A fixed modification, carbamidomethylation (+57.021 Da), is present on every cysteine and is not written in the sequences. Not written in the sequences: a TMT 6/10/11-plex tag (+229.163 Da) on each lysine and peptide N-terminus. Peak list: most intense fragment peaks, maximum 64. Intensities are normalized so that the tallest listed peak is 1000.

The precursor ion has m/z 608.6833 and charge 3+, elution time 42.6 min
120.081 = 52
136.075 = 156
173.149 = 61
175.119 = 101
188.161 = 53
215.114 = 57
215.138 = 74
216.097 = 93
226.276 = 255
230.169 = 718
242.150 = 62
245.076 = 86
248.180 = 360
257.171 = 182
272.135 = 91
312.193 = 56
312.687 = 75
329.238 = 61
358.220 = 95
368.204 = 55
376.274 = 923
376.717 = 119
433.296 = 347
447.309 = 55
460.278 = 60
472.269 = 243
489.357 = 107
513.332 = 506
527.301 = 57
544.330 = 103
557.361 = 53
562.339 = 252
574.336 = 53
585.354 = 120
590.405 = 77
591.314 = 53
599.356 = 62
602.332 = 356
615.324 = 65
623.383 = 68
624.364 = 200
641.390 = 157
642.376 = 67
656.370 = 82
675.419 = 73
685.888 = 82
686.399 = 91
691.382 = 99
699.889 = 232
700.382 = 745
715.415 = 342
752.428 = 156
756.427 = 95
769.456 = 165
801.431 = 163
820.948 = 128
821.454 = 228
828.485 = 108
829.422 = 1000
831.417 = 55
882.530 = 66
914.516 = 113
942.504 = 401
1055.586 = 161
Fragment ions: 376.274 y1; 513.332 y2; 257.171 y2 2+; 641.390 y3; 769.456 y4; 882.530 y5; 472.269 b2; 585.354 b3; 700.382 b4; 829.422 b5; 942.504 b6; 1055.586 b7; 623.383 y3-H2O; 624.364 y3-NH3; 312.687 y3-NH3 2+; 752.428 y4-NH3; 376.717 y4-NH3 2+; 557.361 a3; 801.431 a5; 914.516 a6; 242.150 internal LQ; 245.076 internal DE; 230.169 cleaved tag
Top candidate: QNLDEILQQHK
Chance of being right: 99%
Calculated monoisotopic mass: 1823.0307 Da
Error: -1.4 ppm
Residues whose order the peaks leave open: Q1-N2

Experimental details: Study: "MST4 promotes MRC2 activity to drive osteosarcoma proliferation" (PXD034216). The sample was prepared from Homo sapiens. Cell pellets lysed in SDT buffer, FASP trypsin digestion, TMT 6-plex labelling, high-pH reverse-phase fractionation, nanoLC C18 separation, Orbitrap data-dependent top10 HCD acquisition in positive mode. The sample: strain: SaOS-2; material: osteosarcoma cells; tmt mix: MST4 overexpression and empty vector control, three replicates each. The proteins were cleaved with trypsin. Run on Orbitrap Fusion, fragmented with HCD.